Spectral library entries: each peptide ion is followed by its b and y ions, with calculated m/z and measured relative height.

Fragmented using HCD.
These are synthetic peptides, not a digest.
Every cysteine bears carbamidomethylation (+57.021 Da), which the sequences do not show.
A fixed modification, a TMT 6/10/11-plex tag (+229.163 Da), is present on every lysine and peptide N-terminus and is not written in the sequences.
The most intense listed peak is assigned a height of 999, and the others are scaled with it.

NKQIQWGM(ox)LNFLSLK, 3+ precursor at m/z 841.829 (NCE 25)
(376.276, 745) <y1>, (471.810, 200) <b4 2+>, (489.360, 236) <y2>, (535.840, 527) <b5 2+>, (576.392, 926) <y3>, (628.879, 672) <b6 2+>,
(657.390, 182) <b7 2+>, (689.476, 799) <y4>, (730.908, 472) <b8 2+>, (787.450, 854) <b9 2+>, (844.471, 454) <b10 2+>, (918.006, 618) <b11 2+>,
(950.587, 545) <y6>, (974.548, 963) <b12 2+>, (1018.064, 999) <b13 2+>, (1063.671, 236) <y7>, (1070.672, 272) <b5>, (1074.606, 363) <b14 2+>,
(1267.728, 236) <y9>, (1453.807, 164) <y10>

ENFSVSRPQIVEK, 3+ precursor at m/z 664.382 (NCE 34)
(359.213, 555) <b1>, (376.276, 777) <y1>, (471.795, 333) <y6 2+>, (473.256, 333) <b2>, (505.318, 666) <y2>, (525.282, 999) <b7 2+>,
(593.361, 111) <y8 2+>, (604.387, 888) <y3>, (620.324, 333) <b3>, (637.838, 111) <b9 2+>, (686.411, 333) <y10 2+>, (707.356, 444) <b4>,
(717.471, 333) <y4>, (759.946, 222) <y11 2+>, (806.425, 333) <b5>, (808.436, 222) <b12 2+>, (816.967, 555) <y12 2+>, (893.457, 222) <b6>,
(942.582, 666) <y6>

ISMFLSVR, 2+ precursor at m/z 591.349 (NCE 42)
(175.119, 999) <y1>, (274.187, 60) <y2>, (343.254, 460) <b1>, (361.219, 80) <y3>, (430.286, 270) <b2>, (474.303, 80) <y4>,
(561.327, 589) <b3>, (621.372, 70) <y5>, (708.395, 729) <b4>, (752.412, 80) <y6>, (821.479, 220) <b5>, (839.444, 340) <y7>,
(908.511, 170) <b6>

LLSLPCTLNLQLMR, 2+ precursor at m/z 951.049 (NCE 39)
(175.119, 460) <y1>, (306.159, 60) <y2>, (343.254, 869) <b1>, (419.243, 60) <y3>, (456.338, 529) <b2>, (543.370, 999) <b3>,
(547.302, 50) <y4>, (656.454, 549) <b4>, (660.386, 90) <y5>, (774.429, 60) <y6>, (887.513, 80) <y7>, (913.538, 60) <b6>,
(1014.586, 80) <b7>, (1127.670, 70) <b8>, (1148.591, 60) <y9>, (1241.713, 60) <b9>, (1245.644, 809) <y10>, (1358.728, 160) <y11>,
(1445.760, 280) <y12>, (1558.844, 190) <y13>

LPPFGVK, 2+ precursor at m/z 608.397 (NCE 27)
(343.254, 909) <b1>, (376.276, 60) <y1>, (388.747, 50) <y5 2+>, (437.273, 999) <y6 2+>, (440.307, 50) <b2>, (532.366, 40) <y3>,
(679.434, 20) <y4>, (776.487, 60) <y5>, (840.518, 20) <b6>, (873.540, 629) <y6>

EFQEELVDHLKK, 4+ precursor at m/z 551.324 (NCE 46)
(328.564, 40) <y4 3+>, (359.213, 969) <b1>, (366.906, 40) <y5 3+>, (367.270, 410) <y2 2+>, (376.276, 509) <y1>, (423.812, 559) <y3 2+>,
(492.342, 799) <y4 2+>, (506.281, 999) <b2>, (549.855, 360) <y5 2+>, (599.390, 280) <y6 2+>, (634.340, 999) <b3>, (655.932, 80) <y7 2+>,
(733.534, 110) <y2>, (735.377, 350) <b10 2+>, (763.382, 899) <b4>, (846.618, 70) <y3>, (892.425, 679) <b5>, (1005.509, 100) <b6>,
(1098.703, 30) <y5>, (1219.604, 40) <b8>

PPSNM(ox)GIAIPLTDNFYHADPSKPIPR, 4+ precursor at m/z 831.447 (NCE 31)
(175.119, 27) <y1>, (272.172, 27) <y2>, (482.309, 27) <y4>, (512.329, 351) <y7 2+>, (625.351, 81) <b4>, (673.891, 54) <y10 2+>,
(733.058, 270) <y17 3+>, (755.422, 54) <y11 2+>, (772.386, 54) <b5>, (829.408, 297) <b6>, (885.978, 81) <y13 2+>, (942.492, 81) <b7>,
(943.492, 81) <y14 2+>, (994.015, 108) <y15 2+>, (1013.529, 351) <b8>, (1023.651, 297) <y7>, (1050.557, 54) <y16 2+>, (1057.533, 27) <b17 2+>,
(1099.084, 999) <y17 2+>, (1126.613, 189) <b9>, (1150.565, 27) <b19 2+>, (1155.626, 54) <y18 2+>, (1191.144, 108) <y19 2+>

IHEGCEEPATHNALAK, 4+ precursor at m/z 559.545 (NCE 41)
(240.660, 340) <b2 2+>, (305.182, 220) <b3 2+>, (333.692, 470) <b4 2+>, (343.254, 629) <b1>, (376.276, 539) <y1>, (413.708, 250) <b5 2+>,
(441.772, 60) <y6 2+>, (447.313, 999) <y2>, (478.229, 380) <b6 2+>, (480.313, 689) <b2>, (497.568, 20) <b11 3+>, (535.582, 70) <b12 3+>,
(542.750, 579) <b7 2+>, (560.397, 509) <y3>, (576.340, 90) <y9 2+>, (591.277, 240) <b8 2+>, (609.356, 230) <b3>, (626.795, 120) <b9 2+>,
(631.434, 480) <y4>, (666.377, 220) <b4>, (745.477, 480) <y5>, (826.408, 110) <b5>, (882.536, 60) <y6>, (955.451, 120) <b6>,
(1084.493, 230) <b7>

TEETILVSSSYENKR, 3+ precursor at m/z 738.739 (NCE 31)
(175.119, 833) <y1>, (323.714, 333) <y3 2+>, (460.260, 166) <b2>, (589.303, 166) <b3>, (600.315, 166) <y8 2+>, (690.351, 500) <b4>,
(706.391, 333) <y10 2+>, (803.435, 999) <b5>, (813.457, 166) <y12 2+>, (877.978, 166) <y13 2+>, (916.519, 666) <b6>, (1015.587, 166) <b7>,
(1020.549, 500) <b14 2+>, (1025.558, 166) <y6>, (1199.622, 500) <y8>, (1298.690, 166) <y9>

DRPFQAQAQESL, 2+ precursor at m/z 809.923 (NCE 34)
(132.102, 200) <y1>, (219.134, 280) <y2>, (345.197, 340) <b1>, (348.177, 30) <y3>, (472.761, 170) <b6 2+>, (476.235, 20) <y4>,
(501.298, 160) <b2>, (536.790, 999) <b7 2+>, (572.309, 549) <b8 2+>, (636.338, 959) <b9 2+>, (700.860, 679) <b10 2+>, (744.376, 220) <b11 2+>,
(745.419, 50) <b4>, (873.478, 80) <b5>, (944.515, 90) <b6>, (1072.574, 120) <b7>, (1143.611, 120) <b8>, (1271.669, 60) <b9>,
(1274.649, 70) <y11>, (1400.712, 20) <b10>

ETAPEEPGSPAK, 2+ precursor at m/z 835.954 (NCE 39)
(359.213, 500) <b1>, (376.276, 450) <y1>, (393.240, 30) <y6 2+>, (447.313, 60) <y2>, (460.260, 689) <b2>, (531.298, 769) <b3>,
(544.366, 769) <y3>, (570.809, 10) <y9 2+>, (628.350, 110) <b4>, (631.398, 150) <y4>, (688.419, 110) <y5>, (757.393, 260) <b5>,
(785.472, 999) <y6>, (886.436, 380) <b6>, (914.514, 90) <y7>, (983.488, 30) <b7>, (1040.510, 30) <b8>, (1043.557, 40) <y8>,
(1127.542, 80) <b9>, (1140.610, 310) <y9>, (1211.647, 40) <y10>, (1295.632, 20) <b11>, (1312.695, 30) <y11>

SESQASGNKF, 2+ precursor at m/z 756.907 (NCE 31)
(317.202, 260) <b1>, (446.245, 619) <b2>, (523.344, 240) <y2>, (533.277, 290) <b3>, (534.288, 40) <y8 2+>, (637.387, 150) <y3>,
(661.335, 559) <b4>, (674.367, 999) <b9 2+>, (694.409, 390) <y4>, (732.373, 589) <b5>, (781.441, 719) <y5>, (819.405, 330) <b6>,
(852.478, 599) <y6>, (876.426, 140) <b7>, (980.536, 200) <y7>, (990.469, 250) <b8>, (1067.568, 609) <y8>, (1196.611, 250) <y9>

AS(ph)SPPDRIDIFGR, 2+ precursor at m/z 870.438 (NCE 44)
(175.119, 599) <y1>, (232.140, 180) <y2>, (301.207, 460) <b1>, (379.209, 160) <y3>, (438.756, 40) <y7 2+>, (492.293, 999) <y4>,
(593.322, 50) <y10 2+>, (607.320, 130) <y5>, (720.404, 310) <y6>, (876.505, 70) <y7>

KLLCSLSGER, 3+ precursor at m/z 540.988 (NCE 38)
(175.119, 999) <y1>, (294.218, 400) <b1 2+>, (304.162, 50) <y2>, (350.760, 330) <b2 2+>, (407.302, 380) <b3 2+>, (448.215, 140) <y4>,
(487.317, 310) <b4 2+>, (530.833, 480) <b5 2+>, (561.299, 90) <y5>, (587.375, 260) <b6 2+>, (630.891, 220) <b7 2+>, (648.331, 190) <y6>,
(659.402, 160) <b8 2+>, (723.923, 290) <b9 2+>, (808.362, 350) <y7>, (921.446, 170) <y8>, (1034.530, 170) <y9>